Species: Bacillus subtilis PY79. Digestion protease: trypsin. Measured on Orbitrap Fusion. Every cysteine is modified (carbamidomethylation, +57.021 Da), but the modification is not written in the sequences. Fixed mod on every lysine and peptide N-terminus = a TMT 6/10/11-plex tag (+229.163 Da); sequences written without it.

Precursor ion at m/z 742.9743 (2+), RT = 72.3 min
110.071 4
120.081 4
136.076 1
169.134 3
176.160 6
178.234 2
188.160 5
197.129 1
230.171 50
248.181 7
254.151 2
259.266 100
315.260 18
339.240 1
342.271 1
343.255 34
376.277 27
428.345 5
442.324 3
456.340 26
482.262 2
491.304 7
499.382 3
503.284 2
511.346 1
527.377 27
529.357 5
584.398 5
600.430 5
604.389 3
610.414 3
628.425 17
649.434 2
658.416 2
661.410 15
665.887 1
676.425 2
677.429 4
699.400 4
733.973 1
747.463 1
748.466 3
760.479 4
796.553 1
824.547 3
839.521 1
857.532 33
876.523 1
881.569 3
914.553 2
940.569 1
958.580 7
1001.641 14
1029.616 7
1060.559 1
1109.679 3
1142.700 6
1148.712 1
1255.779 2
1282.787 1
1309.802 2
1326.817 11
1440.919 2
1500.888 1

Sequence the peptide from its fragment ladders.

Precursor m/z 742.9743 at 2+ works out to 1483.934 Da neutral mass.

Here is the y series, read from the C-terminus and starting from water plus a proton (19.018):
y1 376.277: +357.259 = K(+229.16)
y2 491.304: +115.027 = D
y3 604.389: +113.085 = L/I
y4 661.410: +57.021 = G
y5 760.479: +99.069 = V
y6 857.532: +97.053 = P
y7 958.580: +101.048 = T
y8 1029.616: +71.036 = A
y9 1142.700: +113.084 = L/I
Between the last y ion and the whole peptide (MH+): 342.24 = L/I with the terminal +229.16

For the b series, read from the N-terminus and start from a proton (1.007):
b1 343.255: +342.248 = L/I with the terminal +229.16
b2 456.340: +113.085 = L/I
b3 527.377: +71.037 = A
b4 628.425: +101.048 = T
b6 824.547: +196.122 = a gap consistent with P + V
b7 881.569: +57.022 = G
b9 1109.679: +228.110 = a gap consistent with D + L/I, or E + V, or M + P
Whole peptide (MH+, less water) minus the last b ion: 357.25 = K(+229.16)

The sequence assigned to this spectrum is LLATPVGLDK, and its computed mass is 1483.938 Da. These steps cannot tell L from I.

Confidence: 99%
Annotation: 376.28 [y1]; 491.30 [y2]; 604.39 [y3]; 661.41 [y4]; 760.48 [y5]; 857.53 [y6]; 958.58 [y7]; 1029.62 [y8]; 1142.70 [y9]; 343.26 [b1]; 456.34 [b2]; 527.38 [b3]; 628.43 [b4]; 824.55 [b6]; 881.57 [b7]; 1109.68 [b9]; 839.52 [y6-H2O]; 940.57 [y7-H2O]; 610.41 [b4-H2O]; 315.26 [a1]; 428.35 [a2]; 499.38 [a3]; 600.43 [a4]; 796.55 [a6]; 733.97 [parent-H2O++]; 169.13 [int PV-CO]; 197.13 [int PV]; 254.15 [int PVG]; 482.26 [int PVGLD]; 230.17 [cleaved tag]